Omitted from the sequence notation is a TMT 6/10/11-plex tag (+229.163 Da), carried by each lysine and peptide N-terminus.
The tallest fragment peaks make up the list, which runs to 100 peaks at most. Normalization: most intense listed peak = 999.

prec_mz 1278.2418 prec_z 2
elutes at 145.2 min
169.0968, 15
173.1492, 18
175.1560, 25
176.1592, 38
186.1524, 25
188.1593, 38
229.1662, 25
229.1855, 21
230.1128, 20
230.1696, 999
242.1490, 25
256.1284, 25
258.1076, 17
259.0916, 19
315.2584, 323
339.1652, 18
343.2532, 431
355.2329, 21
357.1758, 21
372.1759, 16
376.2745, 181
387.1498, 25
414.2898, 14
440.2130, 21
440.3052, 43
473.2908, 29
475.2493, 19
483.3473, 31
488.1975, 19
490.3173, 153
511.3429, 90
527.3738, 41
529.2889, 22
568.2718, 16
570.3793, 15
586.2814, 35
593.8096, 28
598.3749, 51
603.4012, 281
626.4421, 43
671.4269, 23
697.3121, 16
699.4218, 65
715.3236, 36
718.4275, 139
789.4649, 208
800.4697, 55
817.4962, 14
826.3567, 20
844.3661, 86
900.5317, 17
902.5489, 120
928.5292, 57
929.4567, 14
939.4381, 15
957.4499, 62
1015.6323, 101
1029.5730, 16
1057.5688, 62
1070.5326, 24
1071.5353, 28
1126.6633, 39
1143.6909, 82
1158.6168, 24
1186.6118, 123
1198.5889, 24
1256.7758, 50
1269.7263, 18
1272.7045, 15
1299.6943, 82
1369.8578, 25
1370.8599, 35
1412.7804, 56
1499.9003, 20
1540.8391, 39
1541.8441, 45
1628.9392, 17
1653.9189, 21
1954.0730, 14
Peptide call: LPASTTQEELLQLIADLNK
Conf.: 0.99
Could also be: -
Modified residues: only the fixed ones
Elemental formula: C108[13C]8H197N25[15N]2O36
Theoretical neutral mass: 2554.4624 Da
Source protein: Bifunctional methylenetetrahydrofolate dehydrogenase/cyclohydrolase, mitochondrial (Nmdmc, Q04448)
Species: Drosophila melanogaster
Precursor neutral mass: 2554.469 Da
Order taken from the database: none
Peak annotations:
230.17,tag ion
343.25,b1
315.26,a1
603.40,y3
789.46,y5
376.27,y1
490.32,y2
718.43,y4
1186.61,b9
902.55,y6
1015.63,y7
511.34,b3
1299.69,b10
1143.69,y8
699.42,b5
1057.57,b8
928.53,b7
1412.78,b11
800.47,b6
598.37,b4
1256.78,y9
1541.84,b12 M+1
440.31,b2
1126.66,y8-NH3
1540.84,b12
1370.86,y10 M+1
586.28,int. PASTTQ
483.35,a3
473.29,y2-NH3
256.13,int. PAS
387.15,int. QEE
1369.86,y10
242.15,int. LQ
1158.62,a9
671.43,a5
1653.92,b13
355.23,int. LLQ
357.18,int. PAST
230.11,int. TQ
488.20,int. TQEE
259.09,int. EE
1269.73,prec-NH3 2+
258.11,int. QE
900.53,a7
372.18,int. EEL
1029.57,a8
169.10,int. PA
570.38,a4

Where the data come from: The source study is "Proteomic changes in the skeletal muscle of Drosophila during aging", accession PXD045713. Species of origin: Drosophila melanogaster. Recorded for this sample: run type: fraction series; strain: w1118; material: thorax (skeletal muscle), male; mixed conditions: age 1 week and 8 weeks; fraction: 1. For digestion, trypsin was used. These are HCD spectra acquired on Orbitrap Fusion.